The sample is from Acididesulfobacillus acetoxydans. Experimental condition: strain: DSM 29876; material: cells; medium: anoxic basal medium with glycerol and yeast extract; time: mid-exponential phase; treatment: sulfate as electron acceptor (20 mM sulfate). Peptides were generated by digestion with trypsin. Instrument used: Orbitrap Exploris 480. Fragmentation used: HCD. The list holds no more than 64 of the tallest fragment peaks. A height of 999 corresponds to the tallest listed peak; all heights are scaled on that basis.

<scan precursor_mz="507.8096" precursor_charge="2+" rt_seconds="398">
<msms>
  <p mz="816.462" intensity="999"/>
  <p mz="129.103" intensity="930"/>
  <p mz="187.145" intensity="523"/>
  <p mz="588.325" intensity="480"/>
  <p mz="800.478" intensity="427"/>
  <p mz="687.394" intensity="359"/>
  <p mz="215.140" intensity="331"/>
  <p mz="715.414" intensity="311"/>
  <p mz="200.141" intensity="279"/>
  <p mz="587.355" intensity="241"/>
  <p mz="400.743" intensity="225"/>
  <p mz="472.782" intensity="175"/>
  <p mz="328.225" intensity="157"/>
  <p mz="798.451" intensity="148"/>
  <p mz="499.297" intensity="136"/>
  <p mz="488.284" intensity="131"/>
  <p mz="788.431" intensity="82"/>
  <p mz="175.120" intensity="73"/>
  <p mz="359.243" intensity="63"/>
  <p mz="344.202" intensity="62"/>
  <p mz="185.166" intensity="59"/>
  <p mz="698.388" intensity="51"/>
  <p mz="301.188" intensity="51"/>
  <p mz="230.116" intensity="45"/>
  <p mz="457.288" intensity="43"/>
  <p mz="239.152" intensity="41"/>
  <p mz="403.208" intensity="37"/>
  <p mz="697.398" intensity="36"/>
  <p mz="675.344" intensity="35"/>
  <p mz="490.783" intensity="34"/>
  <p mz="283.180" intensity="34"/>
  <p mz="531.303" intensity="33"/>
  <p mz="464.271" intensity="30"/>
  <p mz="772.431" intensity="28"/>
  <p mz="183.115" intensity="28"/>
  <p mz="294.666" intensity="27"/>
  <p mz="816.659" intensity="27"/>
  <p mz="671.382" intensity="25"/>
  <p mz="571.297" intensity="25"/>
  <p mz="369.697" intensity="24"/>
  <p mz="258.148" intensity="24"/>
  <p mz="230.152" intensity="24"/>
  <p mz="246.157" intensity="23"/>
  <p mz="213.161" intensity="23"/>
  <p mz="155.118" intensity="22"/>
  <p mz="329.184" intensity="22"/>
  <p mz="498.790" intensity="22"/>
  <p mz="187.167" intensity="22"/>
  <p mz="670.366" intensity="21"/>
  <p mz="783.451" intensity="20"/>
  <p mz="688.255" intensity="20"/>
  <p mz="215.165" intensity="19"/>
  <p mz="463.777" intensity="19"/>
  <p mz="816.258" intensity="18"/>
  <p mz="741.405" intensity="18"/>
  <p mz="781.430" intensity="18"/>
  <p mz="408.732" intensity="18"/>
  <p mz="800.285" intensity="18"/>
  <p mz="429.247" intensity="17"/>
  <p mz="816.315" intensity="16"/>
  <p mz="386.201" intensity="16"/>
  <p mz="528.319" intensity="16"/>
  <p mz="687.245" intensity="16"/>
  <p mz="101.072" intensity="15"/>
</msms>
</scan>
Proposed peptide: TILVGKNNR
Match confidence: 0.99
Formula: C43H79N15O13
Monoisotopic mass: 1013.5982 Da
Precursor error: +6.4 ppm
Cleavages seen: 7 of 8
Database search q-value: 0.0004
Organism: Acididesulfobacillus acetoxydans
Peak identities: 175.120 y(1), 185.166 int(LV-CO), 187.145 a(2), 213.161 int(LV), 215.140 b(2), 294.666 y(5)++, 328.225 b(3), 344.202 y(6)++, 400.743 y(7)++, 403.208 y(3), 457.288 y(8)++, 499.297 p-NH3++, 531.303 y(4), 571.297 y(5)-NH3, 588.325 y(5), 670.366 y(6)-NH3, 687.394 y(6), 783.451 y(7)-NH3, 800.478 y(7)